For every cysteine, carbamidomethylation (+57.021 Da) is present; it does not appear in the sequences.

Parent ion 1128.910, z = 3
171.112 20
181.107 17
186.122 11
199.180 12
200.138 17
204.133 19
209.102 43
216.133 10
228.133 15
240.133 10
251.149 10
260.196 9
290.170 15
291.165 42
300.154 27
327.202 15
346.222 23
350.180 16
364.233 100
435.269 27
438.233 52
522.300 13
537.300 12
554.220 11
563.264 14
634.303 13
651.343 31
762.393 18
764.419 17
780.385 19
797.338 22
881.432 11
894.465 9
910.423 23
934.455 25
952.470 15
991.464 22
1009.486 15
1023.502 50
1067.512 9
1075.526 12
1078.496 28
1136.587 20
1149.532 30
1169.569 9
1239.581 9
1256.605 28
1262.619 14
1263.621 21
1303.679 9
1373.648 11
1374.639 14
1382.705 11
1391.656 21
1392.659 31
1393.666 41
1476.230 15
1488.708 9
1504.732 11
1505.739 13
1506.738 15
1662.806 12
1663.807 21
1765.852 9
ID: LIHASEETAALVGISKEEIHSEEFLNVFSGK - confident
PTMs: none | Share of listed intensity explained: 60% | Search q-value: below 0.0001 | Precursor neutral mass: 3383.708 Da | Order taken from the database: L1-H3, G13-E18, E22-F24, L25-N26, G30-K31
Matched peaks:
b3	364.233
y4	438.233
b10	1023.502
internal HA	209.102
y3	291.165
y12	1393.666
b6	651.343
y11	1256.605
b4	435.269
b9-H2O	934.455
b3-H2O	346.222
internal GI	171.112
b11	1136.587
y2	204.133
b7	780.385
internal LN-CO	200.138
y7	764.419
internal HA-CO	181.107
internal LN	228.133
y13	1506.738
internal LNV	327.202
b9	952.470
b5	522.300
y5	537.300
y19(2+)	1075.526
a2	199.180
b8	881.432
y2-H2O	186.122
internal IH	251.149
internal SK	216.133
y10	1169.569
y8-NH3	894.465
y11-NH3	1239.581

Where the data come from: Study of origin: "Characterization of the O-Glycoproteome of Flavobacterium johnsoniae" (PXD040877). In terms of species, the sample is from Flavobacterium johnsoniae UW101. Sample conditions: strain: UW101; material: soluble fraction; extract: SDS-PAGE gel bands, trypsin digest. Enzyme: trypsin. Run on Orbitrap Fusion Lumos.